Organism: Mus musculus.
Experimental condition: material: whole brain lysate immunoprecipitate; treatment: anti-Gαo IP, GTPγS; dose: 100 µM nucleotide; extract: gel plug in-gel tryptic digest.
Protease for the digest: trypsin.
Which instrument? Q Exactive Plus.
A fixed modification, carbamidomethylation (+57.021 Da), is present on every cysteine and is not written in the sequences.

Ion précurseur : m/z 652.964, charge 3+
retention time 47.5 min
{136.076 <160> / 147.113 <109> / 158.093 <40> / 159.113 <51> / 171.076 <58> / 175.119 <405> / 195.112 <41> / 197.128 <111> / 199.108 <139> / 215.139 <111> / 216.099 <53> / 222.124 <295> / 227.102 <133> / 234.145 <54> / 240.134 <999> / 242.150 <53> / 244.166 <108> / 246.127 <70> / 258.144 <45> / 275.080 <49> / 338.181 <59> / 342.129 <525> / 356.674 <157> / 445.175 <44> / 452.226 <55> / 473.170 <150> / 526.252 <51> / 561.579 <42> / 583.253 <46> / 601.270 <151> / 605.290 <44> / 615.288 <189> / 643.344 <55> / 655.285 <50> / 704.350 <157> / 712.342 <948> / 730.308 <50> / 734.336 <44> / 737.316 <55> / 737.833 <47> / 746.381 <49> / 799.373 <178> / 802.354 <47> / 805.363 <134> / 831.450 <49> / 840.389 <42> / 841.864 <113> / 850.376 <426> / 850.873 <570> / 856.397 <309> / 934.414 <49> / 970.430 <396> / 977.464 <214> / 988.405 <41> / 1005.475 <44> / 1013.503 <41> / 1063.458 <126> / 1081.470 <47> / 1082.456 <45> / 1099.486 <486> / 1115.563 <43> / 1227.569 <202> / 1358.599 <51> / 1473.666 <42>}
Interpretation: EKPEDMKENGSPYNYR 99%
Formula: C83H125N23O30S
Explained intensity: 72%
Cleavages seen: 13 of 15
Protein match: Signal-induced proliferation-associated 1-like protein 1 (Sipa1l1, Q8C0T5)
Position in protein: 521-536
Peaks accounted for: 136.08: imm(Y), 158.09: y(1)-NH3, 175.12: y(1), 199.11: PE-CO internal, 227.10: PE internal, 240.13: b(2)-H2O, 258.14: b(2), 338.18: y(2), 342.13: PED internal, 356.67: y(5)++, 452.23: y(3), 473.17: PEDM internal, 605.29: y(10)-H2O++, 615.29: y(4), 712.34: y(5), 730.31: b(6), 737.32: y(12)++, 799.37: y(6), 840.39: b(7)-H2O, 841.86: y(14)-NH3++, 850.38: y(14)++, 850.87: y(14)++ 13C, 856.40: y(7), 970.43: y(8), 1081.47: y(9)-H2O, 1082.46: y(9)-NH3, 1099.49: y(9), 1227.57: y(10), 1358.60: y(11), 1473.67: y(12)